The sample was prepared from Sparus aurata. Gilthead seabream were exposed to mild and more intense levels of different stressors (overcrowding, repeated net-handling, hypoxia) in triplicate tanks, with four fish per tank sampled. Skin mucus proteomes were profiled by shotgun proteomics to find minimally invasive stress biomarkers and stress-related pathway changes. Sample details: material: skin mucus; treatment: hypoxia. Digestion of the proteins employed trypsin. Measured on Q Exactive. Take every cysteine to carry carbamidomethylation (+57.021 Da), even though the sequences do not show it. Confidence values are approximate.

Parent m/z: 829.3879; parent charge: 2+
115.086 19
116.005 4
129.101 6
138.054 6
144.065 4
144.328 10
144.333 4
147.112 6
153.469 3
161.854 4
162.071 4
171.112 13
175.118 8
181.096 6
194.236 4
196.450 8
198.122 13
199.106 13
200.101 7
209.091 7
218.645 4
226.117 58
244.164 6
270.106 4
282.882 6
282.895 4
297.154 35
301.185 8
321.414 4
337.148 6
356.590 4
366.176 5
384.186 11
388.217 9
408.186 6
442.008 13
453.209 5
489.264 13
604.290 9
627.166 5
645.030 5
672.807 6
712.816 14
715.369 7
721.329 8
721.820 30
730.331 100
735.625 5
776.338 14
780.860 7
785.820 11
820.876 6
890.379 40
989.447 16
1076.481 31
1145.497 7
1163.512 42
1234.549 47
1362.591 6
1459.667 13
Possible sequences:
  PTPQASSVNGDDTSGPK 0.99
Mods: none | Calculated mass: 1656.7591 Da | Mass error: +1.3 ppm | Intensity explained: 74% | Bond coverage: 14 of 16 | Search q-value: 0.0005 | Species: Sparus aurata | Observed mass: 1656.761 Da
Marked peaks: 129.10 y1-H2O, 147.11 y1, 171.11 a2, 181.10 b2-H2O, 198.12 int(PQ-CO), 199.11 b2, 200.10 int(QA), 226.12 int(PQ), 244.16 y2, 297.15 int(PQA), 301.19 y3, 384.19 int(PQAS), 388.22 y4, 489.26 y5, 604.29 y6, 672.81 y14-H2O++, 721.33 y15-H2O++, 721.82 y15-NH3++, 730.33 y15++, 776.34 y8, 780.86 y16++, 820.88 precursor-NH3++, 890.38 y9, 989.45 y10, 1076.48 y11, 1145.50 y12-H2O, 1163.51 y12, 1234.55 y13, 1459.67 y15